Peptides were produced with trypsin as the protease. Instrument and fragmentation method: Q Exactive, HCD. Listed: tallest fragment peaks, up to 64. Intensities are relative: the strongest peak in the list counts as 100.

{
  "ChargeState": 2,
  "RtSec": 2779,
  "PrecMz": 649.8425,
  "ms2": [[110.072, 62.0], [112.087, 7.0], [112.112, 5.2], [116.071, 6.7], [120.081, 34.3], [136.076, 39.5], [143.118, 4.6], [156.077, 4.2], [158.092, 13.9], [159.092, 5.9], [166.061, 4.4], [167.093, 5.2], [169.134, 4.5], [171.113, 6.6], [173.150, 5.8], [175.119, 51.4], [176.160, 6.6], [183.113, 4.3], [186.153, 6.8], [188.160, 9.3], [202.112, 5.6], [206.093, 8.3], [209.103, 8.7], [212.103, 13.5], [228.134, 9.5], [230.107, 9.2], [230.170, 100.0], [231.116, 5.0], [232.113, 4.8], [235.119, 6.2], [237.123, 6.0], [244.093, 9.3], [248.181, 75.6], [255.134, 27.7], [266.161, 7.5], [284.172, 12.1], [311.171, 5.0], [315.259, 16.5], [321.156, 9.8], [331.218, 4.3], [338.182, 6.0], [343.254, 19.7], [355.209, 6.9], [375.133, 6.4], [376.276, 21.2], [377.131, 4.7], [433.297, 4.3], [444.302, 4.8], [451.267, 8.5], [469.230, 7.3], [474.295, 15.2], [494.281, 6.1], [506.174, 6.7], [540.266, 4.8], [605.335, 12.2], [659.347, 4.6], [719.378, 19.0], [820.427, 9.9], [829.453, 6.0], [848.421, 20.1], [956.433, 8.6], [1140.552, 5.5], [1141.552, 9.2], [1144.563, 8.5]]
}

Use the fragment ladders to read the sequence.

With a charge of 2+, the precursor at m/z 649.8425 amounts to 1297.670 Da as a neutral molecule.

y fragments, read from the C-terminus, starting with one water and one proton (19.018):
y1 175.119: +156.101 = R
y2 338.182: +163.063 = Y
y3 451.267: +113.085 = L/I
y(n) 956.433: +505.166 = unidentified residues
Between the last y ion and the whole peptide (MH+): 342.24 = L/I with the terminal +229.16

b ions: N-terminus first, starting mass one proton (1.007):
b1 343.254: +342.247 = L/I with the terminal +229.16
b2 474.295: +131.041 = M
b3 605.335: +131.040 = M
b4 719.378: +114.043 = N
b5 848.421: +129.043 = E
Subtract the last b ion from the whole peptide (MH+, less water): 432.25 = unidentified residues

So the match is [TMT6plex]-IMMNEIYR, and its mass works out to 1297.673 Da. Caveat: nothing in these steps tells L from I.

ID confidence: almost certain
Assigned peaks: {"112.09": "imm. R-NH3", "136.08": "imm. Y", "158.09": "y1-NH3", "175.12": "y1", "230.17": "intact tag", "315.26": "a1", "321.16": "y2-NH3", "338.18": "y2", "343.25": "b1", "375.13": "internal MNE", "377.13": "internal MMN", "451.27": "y3", "474.30": "b2", "506.17": "internal MMNE", "605.34": "b3", "719.38": "b4", "820.43": "a5", "848.42": "b5", "956.43": "y7"}